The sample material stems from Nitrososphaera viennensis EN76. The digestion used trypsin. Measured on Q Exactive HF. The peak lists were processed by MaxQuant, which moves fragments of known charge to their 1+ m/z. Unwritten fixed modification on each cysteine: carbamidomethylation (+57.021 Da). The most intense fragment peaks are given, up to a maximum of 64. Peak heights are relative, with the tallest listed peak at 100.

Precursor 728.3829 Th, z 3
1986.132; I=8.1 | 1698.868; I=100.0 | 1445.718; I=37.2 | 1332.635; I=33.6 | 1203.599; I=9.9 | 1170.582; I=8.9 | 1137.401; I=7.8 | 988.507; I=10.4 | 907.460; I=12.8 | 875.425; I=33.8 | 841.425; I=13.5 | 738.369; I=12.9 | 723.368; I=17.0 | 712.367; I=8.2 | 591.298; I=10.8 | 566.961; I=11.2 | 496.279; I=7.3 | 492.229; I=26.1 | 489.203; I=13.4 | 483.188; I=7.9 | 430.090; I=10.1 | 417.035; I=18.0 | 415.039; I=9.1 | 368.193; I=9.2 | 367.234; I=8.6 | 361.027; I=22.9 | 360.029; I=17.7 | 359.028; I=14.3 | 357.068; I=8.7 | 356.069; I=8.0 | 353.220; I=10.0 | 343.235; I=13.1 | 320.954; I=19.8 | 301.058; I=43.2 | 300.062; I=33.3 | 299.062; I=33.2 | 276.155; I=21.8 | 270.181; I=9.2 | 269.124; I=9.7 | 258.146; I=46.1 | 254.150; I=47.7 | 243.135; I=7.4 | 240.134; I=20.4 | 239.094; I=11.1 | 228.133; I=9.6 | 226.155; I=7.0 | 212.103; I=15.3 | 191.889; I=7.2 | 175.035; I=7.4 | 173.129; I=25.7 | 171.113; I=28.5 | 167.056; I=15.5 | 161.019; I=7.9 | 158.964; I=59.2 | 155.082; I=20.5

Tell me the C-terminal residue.
K (lysine).

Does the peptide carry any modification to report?
None to report.

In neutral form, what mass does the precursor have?
First m/z − 1.00728, then × 3: 2182.127 Da.

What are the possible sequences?
VASINPGVIETNIHFVTDEK (firm, 99%)

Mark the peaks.
y15 1698.868 | int(PGV) 254.150 | b3 258.146 | y12 1445.718 | y7 875.425 | y11 1332.635 | b2 171.113 | y4 492.229 | y2 276.155 | int(PG) 155.082 | b3-H2O 240.134 | y12++ 723.368 | int(NP) 212.103 | y15-NH3++ 841.425 | y6 738.369 | y5 591.298 | y8 988.507 | b4-H2O 353.220 | y10 1203.599 | int(NPG) 269.124 | int(IN) 228.133 | int(NPGV) 368.193 | int(GVI) 270.181 | int(PGVI) 367.234 | int(IE) 243.135 | int(PGVIE) 496.279

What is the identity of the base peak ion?
m/z 1698.868 represents y15, namely the last 15 residues (PGVIETNIHFVTDEK), charge 1+.